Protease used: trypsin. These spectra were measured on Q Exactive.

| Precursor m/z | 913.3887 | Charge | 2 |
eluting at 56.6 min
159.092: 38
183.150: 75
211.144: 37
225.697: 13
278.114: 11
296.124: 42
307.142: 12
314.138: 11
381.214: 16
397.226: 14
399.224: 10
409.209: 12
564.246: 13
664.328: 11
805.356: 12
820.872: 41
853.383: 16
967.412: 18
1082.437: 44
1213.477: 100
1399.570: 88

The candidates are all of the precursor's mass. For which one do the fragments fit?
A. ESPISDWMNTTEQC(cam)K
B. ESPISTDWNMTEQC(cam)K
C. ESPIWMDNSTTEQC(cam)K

Candidate C: ESPIWMDNSTTEQC(cam)K. Tally of matched b and y ions: 5 for A, 5 for B and 9 for C.

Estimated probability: 99%
Fragment annotation:
- 159.092: immonium W
- 183.150: PI-CO internal
- 211.144: PI internal
- 296.124: b3-H2O
- 307.142: y2
- 314.138: b3
- 397.226: PIW internal
- 409.209: b4-H2O
- 564.246: y4
- 805.356: y13++
- 853.383: y7
- 967.412: y8
- 1082.437: y9
- 1213.477: y10
- 1399.570: y11